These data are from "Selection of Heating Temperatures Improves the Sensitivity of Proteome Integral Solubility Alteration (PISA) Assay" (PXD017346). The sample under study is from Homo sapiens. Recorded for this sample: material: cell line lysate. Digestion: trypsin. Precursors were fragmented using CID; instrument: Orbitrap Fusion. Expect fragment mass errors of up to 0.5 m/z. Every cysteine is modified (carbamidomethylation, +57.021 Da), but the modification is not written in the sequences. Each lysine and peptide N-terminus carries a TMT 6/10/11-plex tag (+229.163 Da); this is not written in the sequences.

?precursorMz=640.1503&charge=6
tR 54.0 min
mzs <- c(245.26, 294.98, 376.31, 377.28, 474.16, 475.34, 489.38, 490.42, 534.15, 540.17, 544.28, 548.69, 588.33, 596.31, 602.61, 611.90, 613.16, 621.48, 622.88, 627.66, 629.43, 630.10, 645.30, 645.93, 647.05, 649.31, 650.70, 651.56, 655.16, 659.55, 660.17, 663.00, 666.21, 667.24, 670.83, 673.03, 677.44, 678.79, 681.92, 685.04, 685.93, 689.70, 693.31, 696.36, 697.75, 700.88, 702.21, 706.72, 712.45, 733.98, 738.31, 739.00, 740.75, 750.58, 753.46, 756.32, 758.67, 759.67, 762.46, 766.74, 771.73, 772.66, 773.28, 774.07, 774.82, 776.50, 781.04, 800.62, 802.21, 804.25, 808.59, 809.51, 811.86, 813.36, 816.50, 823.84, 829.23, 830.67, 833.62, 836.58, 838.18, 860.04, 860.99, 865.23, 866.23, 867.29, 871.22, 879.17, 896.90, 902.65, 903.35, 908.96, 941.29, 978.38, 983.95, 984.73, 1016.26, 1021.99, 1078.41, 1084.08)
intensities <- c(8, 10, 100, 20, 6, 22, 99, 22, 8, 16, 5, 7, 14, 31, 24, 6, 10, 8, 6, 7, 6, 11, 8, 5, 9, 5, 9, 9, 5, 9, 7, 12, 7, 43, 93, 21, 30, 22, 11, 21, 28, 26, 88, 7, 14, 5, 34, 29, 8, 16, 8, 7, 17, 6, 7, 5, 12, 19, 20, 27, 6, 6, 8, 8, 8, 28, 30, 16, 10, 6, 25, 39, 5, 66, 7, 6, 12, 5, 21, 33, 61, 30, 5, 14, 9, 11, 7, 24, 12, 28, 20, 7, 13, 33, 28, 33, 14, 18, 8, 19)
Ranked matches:
#1 RQHEEPESFFTWFTDHSDAGADELGEVIK | 0.99
Elemental formula: C166[13C]8H253N41[15N]2O55 | Matched intensity: 20% | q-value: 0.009 | Protein match: Protein SET (SET, Q01105) | Protein's organism: Homo sapiens | Observed mass: 3834.858 Da | Order taken from the database: R1-S8, F9-T11, W12-D15, H16-E26
Peak labels: 245.26 [y2^2+], 376.31 [y1], 377.28 [y1 isotope], 489.38 [y2], 490.42 [y2 isotope], 588.33 [y3], 611.90 [b8^2+], 762.46 [b4-18], 809.51 [b11^2+], 902.65 [b12^2+ or b21^3+], 1084.08 [b15^2+]